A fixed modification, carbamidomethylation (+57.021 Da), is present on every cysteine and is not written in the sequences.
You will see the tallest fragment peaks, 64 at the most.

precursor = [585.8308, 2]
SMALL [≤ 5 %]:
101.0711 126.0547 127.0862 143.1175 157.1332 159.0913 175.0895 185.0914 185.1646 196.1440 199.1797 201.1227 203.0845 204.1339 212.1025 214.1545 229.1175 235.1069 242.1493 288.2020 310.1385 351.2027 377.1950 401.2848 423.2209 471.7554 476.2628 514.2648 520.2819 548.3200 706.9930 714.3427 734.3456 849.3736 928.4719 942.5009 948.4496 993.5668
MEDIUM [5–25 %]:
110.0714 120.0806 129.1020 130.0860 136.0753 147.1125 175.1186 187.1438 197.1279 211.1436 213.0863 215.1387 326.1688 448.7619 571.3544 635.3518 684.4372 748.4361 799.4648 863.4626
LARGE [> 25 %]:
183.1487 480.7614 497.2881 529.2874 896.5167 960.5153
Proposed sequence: LPPDLSM(+15.99)IIR (very strong)
Mods: oxidation on M7 | Molecular formula: C52H91N13O15S | Theoretical neutral mass: 1169.6478 Da | Bond coverage: 9 of 9 | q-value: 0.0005 | Observed mass: 1169.647 Da | Residues whose order the peaks leave open: none
Assignments:
* 896.5167 = y(8)-CH4SO
* 529.2874 = y(9)^2+
* 960.5153 = y(8)
* 497.2881 = y(9)-CH4SO^2+
* 183.1487 = a(2)
* 480.7614 = y(8)^2+
* 684.4372 = y(6)-CH4SO
* 211.1436 = b(2)
* 175.1186 = y(1)
* 448.7619 = y(8)-CH4SO^2+
* 748.4361 = y(6)
* 863.4626 = y(7)
* 213.0863 = internal PD
* 799.4648 = y(7)-CH4SO
* 635.3518 = y(5)
* 571.3544 = y(5)-CH4SO
* 326.1688 = internal PDL
* 201.1227 = internal LS
* 288.2020 = y(2)
* 520.2819 = y(9)-H2O^2+
* 185.0914 = internal PD-CO
* 993.5668 = y(9)-CH4SO
* 310.1385 = internal PPD
* 423.2209 = b(4)
* 229.1175 = internal DL
* 548.3200 = y(4)
* 401.2848 = y(3)
* 942.5009 = y(8)-H2O
* 471.7554 = y(8)-H2O^2+

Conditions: Recorded for this sample: organism: microbial mat metagenome (Epsilon- and Gammaproteobacteria); material: filamentous microbial biofilm; setting: shallow-water marine gas vent, about 3 m depth; extract: total protein, Laemmli buffer and urea, in-gel trypsin digest; method: label-free nanoLC-MS/MS, C18, Q Exactive HF, data-dependent acquisition. Proteolysis: trypsin.